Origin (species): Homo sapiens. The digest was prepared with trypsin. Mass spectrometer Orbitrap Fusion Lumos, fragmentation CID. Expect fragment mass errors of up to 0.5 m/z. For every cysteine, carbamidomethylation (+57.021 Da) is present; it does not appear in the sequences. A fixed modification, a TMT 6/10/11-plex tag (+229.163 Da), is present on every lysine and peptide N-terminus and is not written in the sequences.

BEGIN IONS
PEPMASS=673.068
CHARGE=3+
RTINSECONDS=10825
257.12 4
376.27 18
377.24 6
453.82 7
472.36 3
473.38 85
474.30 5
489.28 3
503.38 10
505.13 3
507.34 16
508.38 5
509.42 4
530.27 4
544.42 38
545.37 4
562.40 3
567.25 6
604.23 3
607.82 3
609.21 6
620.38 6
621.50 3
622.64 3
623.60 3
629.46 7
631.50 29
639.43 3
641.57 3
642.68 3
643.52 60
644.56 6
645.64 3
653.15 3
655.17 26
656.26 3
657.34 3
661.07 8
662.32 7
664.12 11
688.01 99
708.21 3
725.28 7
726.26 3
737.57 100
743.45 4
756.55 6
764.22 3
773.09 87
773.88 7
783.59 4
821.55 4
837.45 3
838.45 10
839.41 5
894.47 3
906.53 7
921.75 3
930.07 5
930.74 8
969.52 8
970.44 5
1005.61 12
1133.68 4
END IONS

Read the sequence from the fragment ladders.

The precursor appears at m/z 673.068 with charge 3+; its neutral mass is 2016.182 Da.

With water plus a proton (19.018) as the starting point, the y ladder from the C-terminus reads:
y1 376.27: +357.25 = K(+229.16)
y2 473.38: +97.11 = P
y3 544.42: +71.04 = A
y4 643.52: +99.10 = V
y5 756.55: +113.03 = L/I
Going from the last y ion to the whole peptide (MH+): 1260.64 = a gap of unknown composition

b ions in order from the N-terminus, measured from a proton (1.007):
b? 530.27: +529.26 = a gap (could be H + Y, or N + W, after taking off the terminal +229.16, in either order)
b? 629.46: +99.19 = V
b? 743.45: +113.99 = N
b? 906.53: +163.08 = Y
b? 1005.61: +99.08 = V
b? 1133.68: +128.07 = Q

Given the precursor mass, the b ion at 1133.68 and the y ion at 756.55 break bonds that are 127.97 apart: Q

Putting the steps together: [gap 529.26]VNYVQQLVAPK. This is not a full sequence. L = Leu or Ile.

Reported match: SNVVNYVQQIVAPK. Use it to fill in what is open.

(tmt)-SNV weighs 529.306, for the gap of 529.26.
Peptide mass: 2016.177 Da (calculated).

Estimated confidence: 99%
Marked peaks:
376.27: y1+
473.38: y2+
544.42: y3+
643.52: y4+
756.55: y5+
530.27: b3+
629.46: b4+
743.45: b5+
906.53: b6+
1005.61: b7+
503.38: b7++
1133.68: b8+
631.50: b9++
688.01: b10++
737.57: b11++
773.09: b12++
821.55: b13++
377.24: y1+ 13C
474.30: y2+ 13C
545.37: y3+ 13C
644.56: y4+ 13C